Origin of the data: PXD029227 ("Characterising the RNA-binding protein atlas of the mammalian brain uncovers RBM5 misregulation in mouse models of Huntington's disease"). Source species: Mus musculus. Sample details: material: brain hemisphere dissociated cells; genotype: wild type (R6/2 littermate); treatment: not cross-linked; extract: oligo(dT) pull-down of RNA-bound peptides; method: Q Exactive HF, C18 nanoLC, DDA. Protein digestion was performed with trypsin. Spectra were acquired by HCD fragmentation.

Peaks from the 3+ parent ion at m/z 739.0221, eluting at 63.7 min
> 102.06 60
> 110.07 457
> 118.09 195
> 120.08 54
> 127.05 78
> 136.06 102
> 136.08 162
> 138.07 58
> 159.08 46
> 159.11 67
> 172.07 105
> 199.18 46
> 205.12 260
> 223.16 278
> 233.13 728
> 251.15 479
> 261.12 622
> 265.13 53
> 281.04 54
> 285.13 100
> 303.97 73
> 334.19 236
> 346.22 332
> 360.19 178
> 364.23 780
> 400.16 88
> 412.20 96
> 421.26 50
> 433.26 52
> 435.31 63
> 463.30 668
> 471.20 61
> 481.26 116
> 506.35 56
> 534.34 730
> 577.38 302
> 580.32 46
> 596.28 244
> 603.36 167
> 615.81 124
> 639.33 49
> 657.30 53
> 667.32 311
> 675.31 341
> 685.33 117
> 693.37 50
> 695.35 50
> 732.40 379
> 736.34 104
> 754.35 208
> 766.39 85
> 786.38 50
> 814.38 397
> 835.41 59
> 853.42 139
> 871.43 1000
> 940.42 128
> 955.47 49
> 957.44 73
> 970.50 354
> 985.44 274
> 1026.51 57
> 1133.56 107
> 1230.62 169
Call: HIIVAC(+47.98)EGNPYVPVHFDASV
ID confidence: 90%
PTMs: trioxidation on C6
Chemical formula: C99H147N25O31S
Error: +1.3 ppm
Share of listed intensity explained: 82%
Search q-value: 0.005
Observed mass: 2214.044 Da
Residues whose order the peaks leave open: H1-I2, G8-N9, P13-V14, H15-A18
Ions assigned:
imm. E: 102.06
imm. H: 110.07
y1: 118.09
imm. F: 120.08
imm. Y: 136.08
internal AS: 159.08
internal GN: 172.07
y2: 205.12
a2: 223.16
internal PY-CO: 233.13
b2: 251.15
internal PY: 261.12
internal C(+47.98)E: 281.04
internal HF: 285.13
internal PVH: 334.19
b3-H2O: 346.22
internal PYV: 360.19
b3: 364.23
internal HFD: 400.16
internal VPVH: 433.26
a4: 435.31
b4: 463.30
internal HFDA: 471.20
internal PVHF: 481.26
a5: 506.35
b5: 534.34
internal PVHFD: 596.28
y11^2+: 615.81
y6-H2O: 657.30
b6-H2O: 667.32
y6: 675.31
b6: 685.33
internal PYVPVH: 693.37
a7: 786.38
b7: 814.38
y8-H2O: 853.42
y8: 871.43
a9: 957.44
y9: 970.50
b9: 985.44
y10: 1133.56
y11: 1230.62